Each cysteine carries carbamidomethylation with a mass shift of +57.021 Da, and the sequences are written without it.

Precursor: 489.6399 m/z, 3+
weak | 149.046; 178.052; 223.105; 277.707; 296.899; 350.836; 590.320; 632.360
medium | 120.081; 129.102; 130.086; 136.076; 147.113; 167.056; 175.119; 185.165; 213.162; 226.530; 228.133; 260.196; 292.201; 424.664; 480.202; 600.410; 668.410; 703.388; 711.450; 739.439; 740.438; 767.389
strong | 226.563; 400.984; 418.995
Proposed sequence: IVREIGAQGAVLLK - 90%
Elemental formula: C66H119N19O18; Theoretical neutral mass: 1465.8980 Da; Precursor mass error: -0.1 ppm; Stretches of unproven order: I1-V2, R3-G6, G9-L12
Ions assigned:
m/z 129.102: y1-H2O
m/z 130.086: y1-NH3
m/z 147.113: y1
m/z 185.165: a2
m/z 213.162: b2
m/z 260.196: y2
m/z 600.410: y6
m/z 668.410: b6
m/z 711.450: y7-NH3
m/z 739.439: b7

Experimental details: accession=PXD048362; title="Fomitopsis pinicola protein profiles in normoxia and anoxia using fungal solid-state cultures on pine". Sample organism: Fomitopsis pinicola. Digestion of the proteins employed trypsin. Mass spectrometer used: Orbitrap Exploris 480.